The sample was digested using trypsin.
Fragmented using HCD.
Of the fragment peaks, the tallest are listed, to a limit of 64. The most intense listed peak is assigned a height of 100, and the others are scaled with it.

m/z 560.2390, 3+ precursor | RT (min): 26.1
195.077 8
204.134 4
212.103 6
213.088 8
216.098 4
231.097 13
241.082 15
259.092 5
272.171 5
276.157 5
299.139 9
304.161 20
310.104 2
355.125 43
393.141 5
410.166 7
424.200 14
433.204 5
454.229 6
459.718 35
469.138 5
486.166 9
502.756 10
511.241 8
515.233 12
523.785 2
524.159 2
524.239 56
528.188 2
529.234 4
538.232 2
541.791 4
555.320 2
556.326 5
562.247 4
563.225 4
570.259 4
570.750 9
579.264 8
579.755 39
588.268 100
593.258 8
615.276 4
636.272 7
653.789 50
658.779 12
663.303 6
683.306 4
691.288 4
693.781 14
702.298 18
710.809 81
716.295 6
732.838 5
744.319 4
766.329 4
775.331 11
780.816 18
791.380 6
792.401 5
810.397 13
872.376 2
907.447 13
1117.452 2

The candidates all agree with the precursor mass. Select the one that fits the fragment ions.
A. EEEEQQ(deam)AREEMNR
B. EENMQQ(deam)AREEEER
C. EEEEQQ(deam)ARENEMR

EENMQQ(deam)AREEEER, option B. Number of matched b and y ions: 3 for A, 13 for B and 3 for C.

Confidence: 95%
Fragment annotation: 304.161 -> y2, 433.204 -> y3, 562.247 -> y4, 691.288 -> y5, 424.200 -> y6++, 459.718 -> y7++, 524.239 -> y8++, 588.268 -> y9++, 653.789 -> y10++, 710.809 -> y11++, 775.331 -> y12++, 259.092 -> b2, 1117.452 -> b9, 515.233 -> y8-H2O++, 579.264 -> y9-H2O++, 579.755 -> y9-NH3++, 702.298 -> y11-NH3++, 766.329 -> y12-H2O++, 241.082 -> b2-H2O, 355.125 -> b3-H2O, 486.166 -> b4-H2O, 231.097 -> a2